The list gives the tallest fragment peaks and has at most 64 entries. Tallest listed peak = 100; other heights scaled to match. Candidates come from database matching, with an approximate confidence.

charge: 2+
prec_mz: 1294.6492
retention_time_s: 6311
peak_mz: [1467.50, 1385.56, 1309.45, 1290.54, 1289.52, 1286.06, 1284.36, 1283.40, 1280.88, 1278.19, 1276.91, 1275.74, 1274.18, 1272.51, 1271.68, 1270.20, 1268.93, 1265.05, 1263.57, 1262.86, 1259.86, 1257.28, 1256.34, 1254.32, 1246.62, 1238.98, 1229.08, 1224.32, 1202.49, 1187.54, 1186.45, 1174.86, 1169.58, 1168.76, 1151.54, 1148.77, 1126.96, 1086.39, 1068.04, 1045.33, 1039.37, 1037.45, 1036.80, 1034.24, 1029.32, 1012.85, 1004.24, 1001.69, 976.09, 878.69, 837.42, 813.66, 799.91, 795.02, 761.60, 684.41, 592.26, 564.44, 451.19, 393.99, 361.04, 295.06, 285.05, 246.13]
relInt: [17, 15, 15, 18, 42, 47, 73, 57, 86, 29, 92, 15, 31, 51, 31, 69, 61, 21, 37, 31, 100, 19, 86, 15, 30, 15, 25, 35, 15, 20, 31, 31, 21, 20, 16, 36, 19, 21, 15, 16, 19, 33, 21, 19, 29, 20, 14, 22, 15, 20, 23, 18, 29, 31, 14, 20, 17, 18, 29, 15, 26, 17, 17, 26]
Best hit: ALLFM[Oxidation]PNALTDGIDVSDDPLIDAR
Assignment confidence: very likely
Precursor mass error: -0.0 ppm
Matched intensity: 13%
Measured neutral mass: 2587.284 Da
Fragment annotation: 1286.06 (prec-H2O++), 1186.45 (b11-NH3+), 246.13 (y2+), 361.04 (y3+), 1001.69 (y9+), 1187.54 (b11-NH3+ M+1), 684.41 (y6+), 564.44 (a5+), 592.26 (b5+), 1202.49 (y22++), 1385.56 (y13+)

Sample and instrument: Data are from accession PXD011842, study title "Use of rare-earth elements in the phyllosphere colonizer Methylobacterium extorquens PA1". Sample from Methylorubrum extorquens PA1. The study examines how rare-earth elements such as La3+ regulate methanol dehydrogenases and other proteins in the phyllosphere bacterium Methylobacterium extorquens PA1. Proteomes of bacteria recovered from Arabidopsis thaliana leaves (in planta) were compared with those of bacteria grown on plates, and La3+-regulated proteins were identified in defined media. Sample conditions: strain: PA1; material: bacterial cells; setting: in planta (Arabidopsis thaliana phyllosphere). Protein digestion was performed with trypsin. For these measurements the instrument was Orbitrap Fusion and fragmentation was done by HCD. Fragment tolerance: 0.5 m/z.